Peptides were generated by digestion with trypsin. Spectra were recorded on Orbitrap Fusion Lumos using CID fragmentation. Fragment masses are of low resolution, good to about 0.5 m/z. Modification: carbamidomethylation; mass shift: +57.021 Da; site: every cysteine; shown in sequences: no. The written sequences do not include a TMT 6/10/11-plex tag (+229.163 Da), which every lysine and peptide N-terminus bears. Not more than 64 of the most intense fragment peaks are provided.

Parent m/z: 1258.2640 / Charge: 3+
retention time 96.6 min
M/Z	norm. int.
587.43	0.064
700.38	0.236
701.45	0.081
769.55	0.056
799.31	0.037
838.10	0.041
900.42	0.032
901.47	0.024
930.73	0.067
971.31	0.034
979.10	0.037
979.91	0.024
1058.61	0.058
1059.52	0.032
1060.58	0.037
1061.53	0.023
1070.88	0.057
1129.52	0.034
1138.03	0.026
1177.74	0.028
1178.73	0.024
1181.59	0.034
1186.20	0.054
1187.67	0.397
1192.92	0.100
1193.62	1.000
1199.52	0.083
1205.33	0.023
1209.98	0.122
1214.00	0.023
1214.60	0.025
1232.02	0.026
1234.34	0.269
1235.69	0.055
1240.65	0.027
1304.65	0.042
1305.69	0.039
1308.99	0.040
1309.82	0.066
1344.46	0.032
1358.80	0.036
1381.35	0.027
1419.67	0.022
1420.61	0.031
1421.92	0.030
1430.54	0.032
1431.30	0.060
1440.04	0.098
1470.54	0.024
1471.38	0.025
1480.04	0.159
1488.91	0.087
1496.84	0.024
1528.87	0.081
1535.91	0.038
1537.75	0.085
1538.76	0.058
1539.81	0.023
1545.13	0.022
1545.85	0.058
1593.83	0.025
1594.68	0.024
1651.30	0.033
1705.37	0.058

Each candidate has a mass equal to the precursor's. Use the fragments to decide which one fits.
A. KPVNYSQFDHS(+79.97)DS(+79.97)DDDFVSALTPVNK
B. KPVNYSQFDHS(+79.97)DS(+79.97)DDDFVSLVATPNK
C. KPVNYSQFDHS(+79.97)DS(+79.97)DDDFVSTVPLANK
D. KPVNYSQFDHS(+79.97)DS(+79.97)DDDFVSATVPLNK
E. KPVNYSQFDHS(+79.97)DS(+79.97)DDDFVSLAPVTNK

D fits best. b and y ions with a match: 15 for A, 14 for B, 14 for C, 17 for D and 14 for E.

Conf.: fairly confident
Labelled peaks:
| m/z | ion |
|---|---|
| 587.43 | b1+ |
| 700.38 | y4+ |
| 701.45 | y4+ iso1 |
| 1058.61 | y8+ |
| 1059.52 | y8+ iso1 |
| 1060.58 | b5+ |
| 1061.53 | b5+ iso1 |
| 1070.88 | b14-H3PO4++ |
| 1186.20 | b16-H3PO4++ |
| 1419.67 | y11+ |
| 1537.75 | b9+ |
| 1538.76 | b9+ iso1 |